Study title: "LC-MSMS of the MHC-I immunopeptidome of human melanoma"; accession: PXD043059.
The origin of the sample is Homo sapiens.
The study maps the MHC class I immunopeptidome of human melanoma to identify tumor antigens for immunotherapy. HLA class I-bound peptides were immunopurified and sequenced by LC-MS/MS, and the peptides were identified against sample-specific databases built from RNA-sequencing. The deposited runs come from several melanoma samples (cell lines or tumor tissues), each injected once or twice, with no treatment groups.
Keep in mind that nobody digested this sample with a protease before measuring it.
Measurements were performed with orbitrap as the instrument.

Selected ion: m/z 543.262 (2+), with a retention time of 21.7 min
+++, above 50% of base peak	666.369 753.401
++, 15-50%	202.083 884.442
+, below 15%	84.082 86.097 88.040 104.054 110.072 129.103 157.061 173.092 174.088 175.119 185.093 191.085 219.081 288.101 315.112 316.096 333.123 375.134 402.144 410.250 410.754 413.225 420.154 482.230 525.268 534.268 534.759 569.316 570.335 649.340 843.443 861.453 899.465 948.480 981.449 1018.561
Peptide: NSMSPGVTHR
Certainty: 99%
Calculated monoisotopic mass: 1084.5084 Da
Matched intensity: 78%
Cleavages seen: 6 of 9
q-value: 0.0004
Protein match: Myocyte-specific enhancer factor 2C (MEF2C, Q06413)
Position in protein: 180-189
Organism: Homo sapiens
Peak labels: 175.119 y(1)+, 413.225 y(3)+, 569.316 y(5)+, 666.369 y(6)+, 753.401 y(7)+, 884.442 y(8)+, 202.083 b(2)+, 333.123 b(3)+, 420.154 b(4)+, 649.340 y(6)-NH3+, 315.112 b(3)-H2O+, 316.096 b(3)-NH3+, 402.144 b(4)-H2O+, 174.088 a(2)+, 185.093 int. SP, 191.085 int. SM-CO, 219.081 int. SM, 104.054 imm. M, 110.072 imm. H